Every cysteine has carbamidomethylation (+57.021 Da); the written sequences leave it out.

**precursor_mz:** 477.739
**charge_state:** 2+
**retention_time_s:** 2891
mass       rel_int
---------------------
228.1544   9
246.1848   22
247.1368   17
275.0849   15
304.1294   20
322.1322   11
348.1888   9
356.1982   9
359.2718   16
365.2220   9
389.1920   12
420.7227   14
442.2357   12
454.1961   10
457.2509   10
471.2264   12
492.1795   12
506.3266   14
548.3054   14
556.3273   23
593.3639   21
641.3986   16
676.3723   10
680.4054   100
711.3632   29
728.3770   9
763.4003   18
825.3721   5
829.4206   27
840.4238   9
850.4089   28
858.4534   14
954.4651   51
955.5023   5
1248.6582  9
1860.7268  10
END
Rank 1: NCSSFIVK
Confidence in the match: very high
PTMs: only the fixed ones
Elemental formula: C41H67N11O13S
Calculated monoisotopic mass: 953.4641 Da
Backbone bonds with an ion: 6 of 7
Neutral mass: 953.463 Da
Order not shown by the fragments: V7-K8
Matched peaks: 680.4054 [y6]; 246.1848 [y2]; 593.3639 [y5]; 359.2718 [y3]; 275.0849 [b2]; 506.3266 [y4]; 420.7227 [y7^2]; 840.4238 [y7]

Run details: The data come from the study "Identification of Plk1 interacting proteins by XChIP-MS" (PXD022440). The biological material was derived from Xenopus laevis. Sample details: material: chromatin immunoprecipitate from sperm nuclei replicated in egg extract; extract: formaldehyde cross-linked chromatin immunoprecipitation, in-gel tryptic digest. The enzyme used for digestion was trypsin. Recorded on TripleTOF 4600.